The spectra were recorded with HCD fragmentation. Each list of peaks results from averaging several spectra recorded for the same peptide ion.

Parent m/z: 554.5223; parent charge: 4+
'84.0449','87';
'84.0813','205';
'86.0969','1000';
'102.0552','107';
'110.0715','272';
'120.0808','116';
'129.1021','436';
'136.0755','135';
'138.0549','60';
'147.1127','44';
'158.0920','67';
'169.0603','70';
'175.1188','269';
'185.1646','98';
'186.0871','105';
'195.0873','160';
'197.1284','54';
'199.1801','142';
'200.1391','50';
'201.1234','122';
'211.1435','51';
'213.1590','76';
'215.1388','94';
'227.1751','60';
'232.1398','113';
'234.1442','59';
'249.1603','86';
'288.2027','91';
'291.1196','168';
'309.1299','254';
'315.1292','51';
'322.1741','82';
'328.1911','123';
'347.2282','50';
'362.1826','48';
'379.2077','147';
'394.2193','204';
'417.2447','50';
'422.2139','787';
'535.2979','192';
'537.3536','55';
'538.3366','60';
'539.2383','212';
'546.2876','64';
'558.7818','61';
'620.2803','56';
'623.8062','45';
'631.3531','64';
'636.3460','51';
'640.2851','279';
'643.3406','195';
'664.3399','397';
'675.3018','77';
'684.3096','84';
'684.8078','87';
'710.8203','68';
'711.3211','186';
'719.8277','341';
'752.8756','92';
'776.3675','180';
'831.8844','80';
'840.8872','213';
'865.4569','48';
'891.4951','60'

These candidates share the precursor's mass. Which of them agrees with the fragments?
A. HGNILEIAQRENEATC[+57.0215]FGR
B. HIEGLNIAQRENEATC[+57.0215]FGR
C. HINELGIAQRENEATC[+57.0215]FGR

A (HGNILEIAQRENEATC[+57.0215]FGR). b and y ions matched: 17 for A, 13 for B and 13 for C.

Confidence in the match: 0.99
Fragment annotation:
imm. E-H2O 84.0449
imm. L/I 86.0969
imm. E 102.0552
imm. H 110.0715
imm. F 120.0808
y1-NH3 158.0920
y1 175.1188
b2 195.0873
int. IL-CO 199.1801
int. IL 227.1751
y2 232.1398
b3-H2O 291.1196
b3 309.1299
int. NEA 315.1292
y3-NH3 362.1826
y3 379.2077
a4 394.2193
b4 422.2139
b5 535.2979
y4 539.2383
y10 2+ 620.2803
a6 636.3460
y5 640.2851
b6 664.3399
y11-H2O 2+ 675.3018
y11 2+ 684.3096
y11 2+ M+1 684.8078
y12-H2O 2+ 710.8203
y6 711.3211
y12 2+ 719.8277
b13 2+ 752.8756
y13 2+ 776.3675
y14-H2O 2+ 831.8844
y14 2+ 840.8872